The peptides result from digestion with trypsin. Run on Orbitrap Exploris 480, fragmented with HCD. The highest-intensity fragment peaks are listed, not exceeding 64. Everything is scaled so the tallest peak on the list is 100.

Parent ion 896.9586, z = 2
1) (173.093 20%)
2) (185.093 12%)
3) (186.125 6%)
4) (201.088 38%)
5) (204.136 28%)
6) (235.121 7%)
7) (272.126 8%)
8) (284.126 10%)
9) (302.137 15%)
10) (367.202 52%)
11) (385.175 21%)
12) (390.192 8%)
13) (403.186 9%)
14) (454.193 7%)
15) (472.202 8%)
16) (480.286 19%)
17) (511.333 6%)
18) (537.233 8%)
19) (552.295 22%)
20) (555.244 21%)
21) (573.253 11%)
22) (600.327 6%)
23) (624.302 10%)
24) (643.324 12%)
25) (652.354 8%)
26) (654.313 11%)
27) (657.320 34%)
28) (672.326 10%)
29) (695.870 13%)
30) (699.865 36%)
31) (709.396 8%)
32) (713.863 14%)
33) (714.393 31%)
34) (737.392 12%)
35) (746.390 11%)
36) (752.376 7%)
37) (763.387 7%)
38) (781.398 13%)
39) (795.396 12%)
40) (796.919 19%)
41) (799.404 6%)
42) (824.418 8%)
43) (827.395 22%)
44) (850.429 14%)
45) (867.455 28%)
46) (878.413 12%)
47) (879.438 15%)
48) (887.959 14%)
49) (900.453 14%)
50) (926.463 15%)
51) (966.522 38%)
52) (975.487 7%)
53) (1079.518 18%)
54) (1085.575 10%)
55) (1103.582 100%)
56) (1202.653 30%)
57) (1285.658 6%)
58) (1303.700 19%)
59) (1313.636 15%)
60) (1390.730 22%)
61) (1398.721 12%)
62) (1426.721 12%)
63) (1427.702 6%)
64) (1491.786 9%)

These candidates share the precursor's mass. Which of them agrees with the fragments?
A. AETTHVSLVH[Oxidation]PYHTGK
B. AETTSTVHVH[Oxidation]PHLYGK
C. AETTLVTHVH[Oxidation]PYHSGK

B (AETTSTVHVH[Oxidation]PHLYGK). Matched fragment ions of the b and y series: 10 for A, 27 for B and 10 for C.

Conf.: 90%
Fragment assignments: 1103.58: y9 | 367.20: y3 | 966.52: y8 | 201.09: b2 | 657.32: b12²⁺ | 714.39: y6 | 1202.65: y10 | 204.14: y2 | 867.46: y7 | 1390.73: y12 | 827.40: b8 | 552.30: y9²⁺ | 385.18: b4-H2O | 173.09: a2 | 1303.70: y11 | 796.92: y14²⁺ | 480.29: y4 | 1079.52: b10 | 926.46: b9 | 1313.64: b12 | 302.14: b3 | 850.43: y7-NH3 | 887.96: parent-H2O²⁺ | 713.86: b13²⁺ | 695.87: y12²⁺ | 1398.72: a13 | 1426.72: b13 | 795.40: b14²⁺ | 737.39: y13-H2O²⁺ | 573.25: b6-H2O | 746.39: y13²⁺ | 672.33: b7-H2O | 284.13: b3-H2O | 403.19: b4 | 1491.79: y13 | 390.19: int HVH[Oxidation] | 652.35: y11²⁺ | 235.12: int PH | 799.40: a8 | 186.13: y2-H2O